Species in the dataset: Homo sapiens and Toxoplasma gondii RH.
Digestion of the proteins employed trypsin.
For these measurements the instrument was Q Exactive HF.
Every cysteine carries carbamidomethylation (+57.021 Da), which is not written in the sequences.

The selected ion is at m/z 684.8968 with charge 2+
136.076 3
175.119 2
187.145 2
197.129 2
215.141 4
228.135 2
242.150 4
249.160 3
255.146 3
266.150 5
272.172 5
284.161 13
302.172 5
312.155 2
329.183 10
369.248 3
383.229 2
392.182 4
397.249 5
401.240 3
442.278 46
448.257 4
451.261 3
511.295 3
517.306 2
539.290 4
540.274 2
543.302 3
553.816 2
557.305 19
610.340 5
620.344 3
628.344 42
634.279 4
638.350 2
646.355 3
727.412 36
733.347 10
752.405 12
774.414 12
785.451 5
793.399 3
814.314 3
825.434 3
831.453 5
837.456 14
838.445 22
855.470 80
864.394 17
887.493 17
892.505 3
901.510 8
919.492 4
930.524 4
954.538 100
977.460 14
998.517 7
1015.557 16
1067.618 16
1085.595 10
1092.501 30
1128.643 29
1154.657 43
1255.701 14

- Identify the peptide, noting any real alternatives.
  1) ITSIVQVAN(+0.98)GIPR [0.99]

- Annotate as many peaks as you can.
  y1: 175.119
y2: 272.172
y4: 442.278
y5: 557.305
y6: 628.344
y7: 727.412
y8: 855.470
y9: 954.538
y10: 1067.618
y11: 1154.657
y12: 1255.701
b2: 215.141
b3: 302.172
y2-NH3: 255.146
y5-NH3: 540.274
y8-NH3: 838.445
b2-H2O: 197.129
b3-H2O: 284.161
b4-H2O: 397.249
a2: 187.145
internal VQ: 228.135
internal TSIV: 401.240

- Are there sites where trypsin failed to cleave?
  Count: 0.

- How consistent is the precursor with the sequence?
  The theoretical value, m/z 684.8959, yields a relative error of +1.3 ppm.

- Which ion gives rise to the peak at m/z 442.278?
  m/z 442.278, ion y4, the last 4 residues (GIPR), charge 1+.